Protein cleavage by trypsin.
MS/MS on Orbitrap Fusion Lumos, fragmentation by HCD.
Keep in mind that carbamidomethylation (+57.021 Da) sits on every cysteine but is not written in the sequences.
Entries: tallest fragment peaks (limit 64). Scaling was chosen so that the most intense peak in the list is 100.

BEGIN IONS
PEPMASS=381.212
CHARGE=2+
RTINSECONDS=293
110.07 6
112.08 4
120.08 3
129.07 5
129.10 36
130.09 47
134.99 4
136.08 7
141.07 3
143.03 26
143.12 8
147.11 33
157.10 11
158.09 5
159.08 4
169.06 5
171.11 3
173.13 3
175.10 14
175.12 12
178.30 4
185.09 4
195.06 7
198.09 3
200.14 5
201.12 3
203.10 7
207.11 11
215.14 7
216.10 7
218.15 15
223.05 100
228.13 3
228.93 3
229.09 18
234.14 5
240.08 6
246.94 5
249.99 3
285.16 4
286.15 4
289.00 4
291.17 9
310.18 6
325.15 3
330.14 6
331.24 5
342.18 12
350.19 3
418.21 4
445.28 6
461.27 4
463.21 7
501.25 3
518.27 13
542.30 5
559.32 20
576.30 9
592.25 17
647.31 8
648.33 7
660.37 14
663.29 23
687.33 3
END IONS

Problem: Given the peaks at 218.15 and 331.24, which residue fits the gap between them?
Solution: Difference 113.09, in line with leucine or isoleucine (L/I) (residue mass 113.08).

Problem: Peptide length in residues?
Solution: 7 residues long.

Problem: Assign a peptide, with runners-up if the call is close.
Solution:
* TTNNLAK | 0.99

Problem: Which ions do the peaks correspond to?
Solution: y1 at 147.11; y2 at 218.15; y3 at 331.24; y4 at 445.28; y5 at 559.32; y6 at 660.37; b2 at 203.10; y1-H2O at 129.10; y1-NH3 at 130.09; y2-H2O at 200.14; y2-NH3 at 201.12; y5-NH3 at 542.30; b2-H2O at 185.09; internal TNN at 330.14; internal NNL at 342.18

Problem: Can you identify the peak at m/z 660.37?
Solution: You are looking at y6 at m/z 660.37, which corresponds to the last 6 residues (TNNLAK), charge 1+.

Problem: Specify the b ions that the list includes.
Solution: b2.

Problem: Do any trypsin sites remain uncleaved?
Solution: No, none.